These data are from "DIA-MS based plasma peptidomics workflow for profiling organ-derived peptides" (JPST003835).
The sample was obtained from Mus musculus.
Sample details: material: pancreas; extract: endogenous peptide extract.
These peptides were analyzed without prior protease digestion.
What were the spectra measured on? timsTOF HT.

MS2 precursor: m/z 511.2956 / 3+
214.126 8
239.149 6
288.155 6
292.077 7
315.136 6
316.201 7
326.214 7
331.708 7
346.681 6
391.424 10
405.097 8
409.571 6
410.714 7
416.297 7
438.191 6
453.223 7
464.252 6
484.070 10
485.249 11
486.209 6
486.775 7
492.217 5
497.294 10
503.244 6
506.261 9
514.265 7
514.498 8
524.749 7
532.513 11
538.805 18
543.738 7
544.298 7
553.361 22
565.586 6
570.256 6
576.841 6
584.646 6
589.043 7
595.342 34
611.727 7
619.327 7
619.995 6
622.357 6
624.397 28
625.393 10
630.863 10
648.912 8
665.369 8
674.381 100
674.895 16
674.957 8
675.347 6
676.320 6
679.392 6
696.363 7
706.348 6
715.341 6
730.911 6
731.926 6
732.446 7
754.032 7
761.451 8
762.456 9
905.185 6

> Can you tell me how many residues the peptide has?
14 residues in total.

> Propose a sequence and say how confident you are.
ALSALSDLHAHKLR (confident, 99%)

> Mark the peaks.
y(3) 416.297, y(8)-NH3 2+ 486.775, y(9) 2+ 538.805, y(4) 553.361, y(10) 2+ 595.342, y(11)-NH3 2+ 622.357, y(5) 624.397, y(11) 2+ 630.863, y(12)-H2O 2+ 665.369, y(12) 2+ 674.381, b(13) 2+ 679.392, y(13) 2+ 730.911, y(6) 761.451

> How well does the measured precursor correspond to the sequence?
The m/z calculates to 511.2950, so the error is +1.2 ppm.

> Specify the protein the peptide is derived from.
Hemoglobin subunit alpha (Hba, P01942), residues 80 to 93 (other genes whose proteins hold it: 6).